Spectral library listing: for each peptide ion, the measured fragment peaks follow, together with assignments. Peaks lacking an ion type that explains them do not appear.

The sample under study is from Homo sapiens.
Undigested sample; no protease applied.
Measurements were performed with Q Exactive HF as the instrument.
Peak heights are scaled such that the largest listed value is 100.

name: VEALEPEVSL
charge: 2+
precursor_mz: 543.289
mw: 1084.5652
moz: [86.097, 102.055, 132.102, 201.123, 219.134, 229.119, 300.155, 314.171, 326.169, 413.244, 443.211]
RelativeIntensity: [100, 16, 47, 20, 58, 29, 28, 10, 22, 6, 10]
annotation: ["imm L/I", "imm E", "y1+", "a2+", "y2+", "b2+", "b3+", "internal-EAL", "internal-PEV", "b4+", "internal-EALE"]
Probability correct: 99%